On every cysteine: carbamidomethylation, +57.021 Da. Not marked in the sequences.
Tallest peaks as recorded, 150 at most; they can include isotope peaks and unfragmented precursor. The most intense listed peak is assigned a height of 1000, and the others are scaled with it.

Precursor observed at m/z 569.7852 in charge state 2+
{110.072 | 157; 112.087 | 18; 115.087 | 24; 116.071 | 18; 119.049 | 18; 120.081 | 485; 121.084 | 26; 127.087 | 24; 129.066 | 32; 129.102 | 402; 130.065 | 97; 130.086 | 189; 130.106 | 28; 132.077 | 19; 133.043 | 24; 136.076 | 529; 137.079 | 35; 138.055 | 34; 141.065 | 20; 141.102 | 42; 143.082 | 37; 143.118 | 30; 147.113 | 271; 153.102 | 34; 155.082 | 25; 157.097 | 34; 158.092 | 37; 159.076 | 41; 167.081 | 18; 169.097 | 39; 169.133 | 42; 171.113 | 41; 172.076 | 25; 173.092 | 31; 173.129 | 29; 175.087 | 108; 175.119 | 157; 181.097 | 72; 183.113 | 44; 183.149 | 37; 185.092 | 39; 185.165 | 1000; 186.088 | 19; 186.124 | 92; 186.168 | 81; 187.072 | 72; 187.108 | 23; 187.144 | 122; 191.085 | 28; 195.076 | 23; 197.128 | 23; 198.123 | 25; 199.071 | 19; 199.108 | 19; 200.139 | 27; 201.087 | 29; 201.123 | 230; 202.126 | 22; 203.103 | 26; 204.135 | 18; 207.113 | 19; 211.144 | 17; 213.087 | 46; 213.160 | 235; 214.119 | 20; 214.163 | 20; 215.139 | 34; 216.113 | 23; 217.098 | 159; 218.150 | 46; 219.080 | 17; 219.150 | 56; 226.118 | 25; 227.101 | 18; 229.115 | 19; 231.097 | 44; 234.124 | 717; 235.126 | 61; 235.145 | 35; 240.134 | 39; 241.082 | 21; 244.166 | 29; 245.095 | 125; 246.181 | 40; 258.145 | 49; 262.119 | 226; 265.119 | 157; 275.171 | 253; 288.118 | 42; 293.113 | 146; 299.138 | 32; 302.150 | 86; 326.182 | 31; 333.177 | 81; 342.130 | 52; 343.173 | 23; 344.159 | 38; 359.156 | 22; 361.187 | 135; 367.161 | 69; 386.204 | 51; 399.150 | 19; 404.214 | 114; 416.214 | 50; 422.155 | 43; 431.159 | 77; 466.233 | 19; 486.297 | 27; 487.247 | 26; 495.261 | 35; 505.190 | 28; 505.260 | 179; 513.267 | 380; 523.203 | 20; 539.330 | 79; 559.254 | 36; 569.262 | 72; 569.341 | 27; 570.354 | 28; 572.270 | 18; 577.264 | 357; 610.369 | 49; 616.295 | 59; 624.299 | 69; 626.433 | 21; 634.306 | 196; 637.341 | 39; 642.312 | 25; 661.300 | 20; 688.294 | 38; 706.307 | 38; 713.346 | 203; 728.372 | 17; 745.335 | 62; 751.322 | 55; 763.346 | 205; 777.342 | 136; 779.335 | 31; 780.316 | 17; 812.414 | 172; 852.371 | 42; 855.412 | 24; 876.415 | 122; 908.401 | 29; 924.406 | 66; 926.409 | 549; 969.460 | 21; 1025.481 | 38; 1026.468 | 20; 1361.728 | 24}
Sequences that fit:
- LVYEETEGAK	99%
Molecular formula: C50H79N11O19
Precursor mass error: +0.4 ppm
Intensity explained: 40%
Bond coverage: 9 of 9
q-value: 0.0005
Stretches of unproven order: none
Peak annotations: 129.102 y1-H2O, 130.086 y1-NH3, 130.106 y1-H2O 13C, 136.076 Imm-Y, 137.079 Imm-Y 13C, 147.113 y1, 185.165 a2, 186.168 a2 13C, 200.139 y2-H2O, 201.123 y2-NH3, 202.126 y2-NH3 13C, 213.160 b2, 214.163 b2 13C, 218.150 y2, 258.145 y3-NH3, 275.171 y3, 288.118 internal TEG, 359.156 internal TEGA, 386.204 y4-H2O, 404.214 y4, 422.155 internal YEE, 505.260 b4, 523.203 internal YEET, 616.295 b5-H2O, 634.306 b5, 745.335 y7-H2O, 763.346 y7, 908.401 y8-H2O, 926.409 y8, 1025.481 y9

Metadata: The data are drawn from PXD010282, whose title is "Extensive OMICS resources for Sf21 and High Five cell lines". Species listed for the study: Spodoptera frugiperda and Trichoplusia ni. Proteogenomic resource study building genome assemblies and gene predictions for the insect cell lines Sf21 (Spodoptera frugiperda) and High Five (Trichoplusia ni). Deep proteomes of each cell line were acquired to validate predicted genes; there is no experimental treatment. Conditions of this sample: strain: Sf21; material: cells; extract: tryptic peptides, high pH reversed-phase prefractionated; method: MaxQuant Andromeda peak list, HCD FTMS. Digestion of the proteins employed trypsin. The peak lists were processed by MaxQuant, which moves fragments of known charge to their 1+ m/z.